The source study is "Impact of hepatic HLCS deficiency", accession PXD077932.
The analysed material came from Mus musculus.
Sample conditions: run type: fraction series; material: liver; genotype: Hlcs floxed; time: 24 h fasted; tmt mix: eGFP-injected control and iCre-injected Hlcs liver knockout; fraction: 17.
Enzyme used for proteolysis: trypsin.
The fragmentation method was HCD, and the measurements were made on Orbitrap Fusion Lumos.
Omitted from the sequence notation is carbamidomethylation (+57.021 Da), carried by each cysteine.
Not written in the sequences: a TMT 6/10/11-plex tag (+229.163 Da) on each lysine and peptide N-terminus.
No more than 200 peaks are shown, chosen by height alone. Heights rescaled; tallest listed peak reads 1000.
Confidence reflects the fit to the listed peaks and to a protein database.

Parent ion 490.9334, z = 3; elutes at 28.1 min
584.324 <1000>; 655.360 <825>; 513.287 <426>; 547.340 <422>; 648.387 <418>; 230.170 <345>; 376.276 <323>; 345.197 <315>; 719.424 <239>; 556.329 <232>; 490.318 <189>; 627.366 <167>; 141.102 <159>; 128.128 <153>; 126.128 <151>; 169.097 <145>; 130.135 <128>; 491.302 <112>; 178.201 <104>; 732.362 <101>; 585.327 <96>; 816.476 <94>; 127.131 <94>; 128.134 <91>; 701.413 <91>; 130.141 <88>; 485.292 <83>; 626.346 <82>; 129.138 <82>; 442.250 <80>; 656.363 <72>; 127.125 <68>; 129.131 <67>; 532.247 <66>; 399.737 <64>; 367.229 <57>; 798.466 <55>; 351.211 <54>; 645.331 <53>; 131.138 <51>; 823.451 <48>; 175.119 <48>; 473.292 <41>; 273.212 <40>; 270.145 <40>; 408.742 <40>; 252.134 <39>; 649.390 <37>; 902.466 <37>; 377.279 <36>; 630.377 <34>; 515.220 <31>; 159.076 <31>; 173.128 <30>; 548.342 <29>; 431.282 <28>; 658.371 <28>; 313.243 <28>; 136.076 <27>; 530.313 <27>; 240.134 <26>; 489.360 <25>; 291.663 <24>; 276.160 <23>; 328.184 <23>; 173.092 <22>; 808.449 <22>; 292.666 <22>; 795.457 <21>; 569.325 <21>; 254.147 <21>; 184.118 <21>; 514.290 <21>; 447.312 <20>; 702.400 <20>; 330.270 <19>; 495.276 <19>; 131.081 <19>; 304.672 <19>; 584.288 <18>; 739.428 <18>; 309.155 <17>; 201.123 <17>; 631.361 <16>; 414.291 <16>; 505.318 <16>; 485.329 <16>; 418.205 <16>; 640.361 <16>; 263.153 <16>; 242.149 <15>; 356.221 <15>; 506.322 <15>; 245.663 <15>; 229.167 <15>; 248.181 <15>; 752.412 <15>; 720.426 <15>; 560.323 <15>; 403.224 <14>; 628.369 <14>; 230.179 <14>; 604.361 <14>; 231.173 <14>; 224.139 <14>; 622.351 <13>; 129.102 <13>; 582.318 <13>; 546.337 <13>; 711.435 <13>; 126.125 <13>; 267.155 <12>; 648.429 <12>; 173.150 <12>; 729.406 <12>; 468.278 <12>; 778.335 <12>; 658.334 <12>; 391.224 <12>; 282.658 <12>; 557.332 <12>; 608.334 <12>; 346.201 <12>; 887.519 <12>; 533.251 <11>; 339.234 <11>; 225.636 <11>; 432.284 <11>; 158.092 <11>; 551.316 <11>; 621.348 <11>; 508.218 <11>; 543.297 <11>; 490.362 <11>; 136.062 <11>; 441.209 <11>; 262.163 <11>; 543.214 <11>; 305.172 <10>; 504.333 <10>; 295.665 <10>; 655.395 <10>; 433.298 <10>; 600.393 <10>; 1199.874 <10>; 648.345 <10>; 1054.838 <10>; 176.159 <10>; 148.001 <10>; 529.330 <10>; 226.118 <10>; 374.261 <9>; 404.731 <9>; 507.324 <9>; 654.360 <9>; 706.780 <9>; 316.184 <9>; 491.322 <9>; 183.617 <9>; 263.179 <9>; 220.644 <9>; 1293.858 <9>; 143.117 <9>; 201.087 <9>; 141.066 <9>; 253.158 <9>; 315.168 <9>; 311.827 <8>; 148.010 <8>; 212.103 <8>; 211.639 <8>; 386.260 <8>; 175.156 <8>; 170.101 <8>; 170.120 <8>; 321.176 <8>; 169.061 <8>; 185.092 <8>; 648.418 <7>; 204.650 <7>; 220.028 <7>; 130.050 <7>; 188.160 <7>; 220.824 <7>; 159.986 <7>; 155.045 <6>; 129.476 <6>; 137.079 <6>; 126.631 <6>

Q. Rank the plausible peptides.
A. HTTGLSLNNER
Assignment confidence: 99%

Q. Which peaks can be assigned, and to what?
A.
126.13	reporter ion
126.13	reporter ion
127.13	reporter ion
127.13	reporter ion
128.13	reporter ion
128.13	reporter ion
129.13	reporter ion
129.14	reporter ion
130.14	reporter ion
130.14	reporter ion
131.14	reporter ion
158.09	y1-17
175.12	y1
184.12	b1^2
225.64	b2-18^2
230.17	intact tag
231.17	intact tag iso1
276.16	b3-18^2
304.67	b4-18^2
305.17	b4-18^2 iso1
315.17	SLN internal
339.23	a1
367.23	b1
404.73	b6-18^2
418.21	y3
468.28	b2
515.22	y4-17
532.25	y4
533.25	y4 iso1
551.32	b3-18
569.33	b3
584.32	b9^2
608.33	b4-18
626.35	b4
645.33	y5
711.44	a5
732.36	y6
739.43	b5
808.45	b6-18
902.47	y8

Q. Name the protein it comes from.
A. Microsomal triglyceride transfer protein large subunit (Mttp, O08601), residues 22 to 32.

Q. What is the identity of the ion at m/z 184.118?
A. m/z 184.118 represents b1^2, namely the first residue (H), charge 2+.

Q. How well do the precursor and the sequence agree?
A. The calculated m/z is 490.9336, so the error is -0.4 ppm.